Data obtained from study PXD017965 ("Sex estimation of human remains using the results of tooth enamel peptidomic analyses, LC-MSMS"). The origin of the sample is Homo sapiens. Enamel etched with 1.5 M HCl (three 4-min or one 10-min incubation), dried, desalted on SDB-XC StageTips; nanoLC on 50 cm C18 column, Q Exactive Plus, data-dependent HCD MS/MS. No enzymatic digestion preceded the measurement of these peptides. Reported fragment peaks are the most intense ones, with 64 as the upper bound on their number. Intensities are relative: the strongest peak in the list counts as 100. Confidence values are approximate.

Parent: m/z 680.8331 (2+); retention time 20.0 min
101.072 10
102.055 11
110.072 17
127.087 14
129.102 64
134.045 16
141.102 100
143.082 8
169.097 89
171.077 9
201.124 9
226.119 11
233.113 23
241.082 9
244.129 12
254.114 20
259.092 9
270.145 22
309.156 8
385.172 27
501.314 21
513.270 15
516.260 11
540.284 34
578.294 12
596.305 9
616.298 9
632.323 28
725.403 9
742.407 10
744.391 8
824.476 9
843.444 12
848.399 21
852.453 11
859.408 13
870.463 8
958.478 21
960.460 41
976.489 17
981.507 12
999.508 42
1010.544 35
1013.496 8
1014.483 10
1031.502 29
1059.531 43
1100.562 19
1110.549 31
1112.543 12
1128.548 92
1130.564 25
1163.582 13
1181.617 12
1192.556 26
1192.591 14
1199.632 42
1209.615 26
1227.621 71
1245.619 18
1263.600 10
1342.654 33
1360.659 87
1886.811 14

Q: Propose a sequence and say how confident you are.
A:
1. PATDKTKQEEVD (99%)

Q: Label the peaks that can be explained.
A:
134.045 → y1+
233.113 → y2+
848.399 → y7+
976.489 → y8+
1192.556 → y10+
1263.600 → y11+
169.097 → b2+
270.145 → b3+
385.172 → b4+
513.270 → b5+
742.407 → b7+
870.463 → b8+
999.508 → b9+
1128.548 → b10+
1227.621 → b11+
958.478 → y8-H2O+
596.305 → b6-H2O+
852.453 → b8-H2O+
981.507 → b9-H2O+
1110.549 → b10-H2O+
1209.615 → b11-H2O+
141.102 → a2+
1100.562 → a10+
1199.632 → a11+
1360.659 → parent+
241.082 → internal EE-H2O
244.129 → internal DK
259.092 → internal EE
101.072 → imm(Q)
102.055 → imm(E)

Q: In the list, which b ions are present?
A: b2, b3, b4, b5, b7, b8, b9, b10 and b11.

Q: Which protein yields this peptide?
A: Amelogenin, Y isoform (AMELY, Q99218), residues 195 to 206.